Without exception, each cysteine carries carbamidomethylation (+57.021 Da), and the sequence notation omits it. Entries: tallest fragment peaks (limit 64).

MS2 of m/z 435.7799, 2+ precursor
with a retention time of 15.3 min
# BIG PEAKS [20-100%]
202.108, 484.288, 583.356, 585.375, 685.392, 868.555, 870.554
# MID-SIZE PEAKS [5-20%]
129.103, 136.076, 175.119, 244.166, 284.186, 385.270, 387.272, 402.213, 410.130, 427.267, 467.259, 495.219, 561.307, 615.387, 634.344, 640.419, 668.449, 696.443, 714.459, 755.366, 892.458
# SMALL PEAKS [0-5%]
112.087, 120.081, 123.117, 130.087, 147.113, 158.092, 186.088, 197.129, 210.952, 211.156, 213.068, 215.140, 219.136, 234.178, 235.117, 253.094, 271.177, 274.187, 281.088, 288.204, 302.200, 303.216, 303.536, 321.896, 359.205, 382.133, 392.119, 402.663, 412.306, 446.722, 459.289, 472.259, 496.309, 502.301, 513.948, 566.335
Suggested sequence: RVLDVIR, probability 0.99
Mods: none; Chemical formula: C38H71N13O10; Intensity explained: 47%; Bond coverage: 6 of 6; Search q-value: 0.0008; Source protein: Large ribosomal subunit protein uL22c (ERY2, Q84U21); Measured neutral mass: 869.545 Da
Matched peaks: 870.554 -> prec+, 484.288 -> b4+, 583.356 -> b5+, 387.272 -> y3+, 175.119 -> y1+, 467.259 -> b4-NH3+, 427.267 -> prec-NH3++, 696.443 -> b6+, 714.459 -> y6+, 615.387 -> y5+, 668.449 -> a6+, 566.335 -> b5-NH3+, 502.301 -> y4+, 271.177 -> y2-NH3+, 158.092 -> y1-NH3+, 288.204 -> y2+, 112.087 -> Imm-R-NH3

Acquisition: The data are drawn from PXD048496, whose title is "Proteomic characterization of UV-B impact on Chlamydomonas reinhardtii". Sample source (organism): Chlamydomonas reinhardtii. Recorded for this sample: material: cells, membrane-enriched pellet; treatment: UV-B; time: 16 h; medium: High Salt Medium. Digestion of the proteins employed trypsin. Note that the instrument was Q Exactive HF.